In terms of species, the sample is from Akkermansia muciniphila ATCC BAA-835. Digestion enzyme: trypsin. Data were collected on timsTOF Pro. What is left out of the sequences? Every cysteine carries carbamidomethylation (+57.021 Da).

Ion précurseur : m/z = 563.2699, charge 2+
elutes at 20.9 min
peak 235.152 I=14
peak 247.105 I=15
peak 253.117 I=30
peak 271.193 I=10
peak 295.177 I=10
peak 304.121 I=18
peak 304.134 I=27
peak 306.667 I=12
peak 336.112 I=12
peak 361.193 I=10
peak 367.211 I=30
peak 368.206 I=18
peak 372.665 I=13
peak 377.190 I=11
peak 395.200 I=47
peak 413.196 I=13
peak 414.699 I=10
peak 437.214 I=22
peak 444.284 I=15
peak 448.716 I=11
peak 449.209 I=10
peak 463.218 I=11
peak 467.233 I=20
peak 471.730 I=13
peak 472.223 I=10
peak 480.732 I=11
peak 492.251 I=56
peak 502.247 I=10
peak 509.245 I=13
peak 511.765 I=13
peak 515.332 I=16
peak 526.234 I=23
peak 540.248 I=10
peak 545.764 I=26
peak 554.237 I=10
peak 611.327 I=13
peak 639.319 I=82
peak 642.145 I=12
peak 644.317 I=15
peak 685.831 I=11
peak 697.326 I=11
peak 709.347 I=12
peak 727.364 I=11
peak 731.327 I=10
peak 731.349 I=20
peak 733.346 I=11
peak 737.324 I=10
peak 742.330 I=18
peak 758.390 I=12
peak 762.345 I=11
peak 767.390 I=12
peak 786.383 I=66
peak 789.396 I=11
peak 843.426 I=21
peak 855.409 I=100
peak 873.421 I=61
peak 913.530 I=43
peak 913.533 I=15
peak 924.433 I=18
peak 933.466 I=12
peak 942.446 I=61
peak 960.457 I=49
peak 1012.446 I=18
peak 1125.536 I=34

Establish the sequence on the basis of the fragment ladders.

Precursor m/z 563.2699 at 2+ works out to 1124.525 Da neutral mass.

y series (read from the C-terminus; start 19.018, water plus a proton):
y2 253.117: +234.099 = a gap (could be A + Y, or F + S, or H + P, in either order)
y? 731.349: +478.232 = a gap, not read here
y? 1012.446: +281.097 = a gap, not read here
Last y -> MH+ (whole peptide): 113.09 = L/I

b ladder as read from the N-terminus, with a proton (1.007) as the base:
b? 395.200: +394.193 = a gap, not read here
b? 492.251: +97.051 = P
b? 639.319: +147.068 = F
b? 786.383: +147.064 = F
b? 873.421: +87.038 = S
b? 960.457: +87.036 = S
Subtract the last b ion from the whole peptide (MH+, less water): 147.06 = F

Combined: L[281.097]PFFSSF. These steps give only the mass of each gap. L stands for leucine or isoleucine, which have the same mass.

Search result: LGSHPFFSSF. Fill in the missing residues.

GSH weighs 281.112, for the gap of 281.097.
Its calculated mass is 1124.529 Da, and the precursor gives 1124.525.

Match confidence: 0.99
Peak labels: y2 (253.117); y6 (731.349); y9 (1012.446); b4 (395.200); b5 (492.251); b6 (639.319); b7 (786.383); b8 (873.421); b8^2+ (437.214); b9 (960.457); b9^2+ (480.732); b4-H2O (377.190); b8-H2O (855.409); b9-H2O (942.446); b9-H2O^2+ (471.730); a6 (611.327); a7 (758.390); p (1125.536)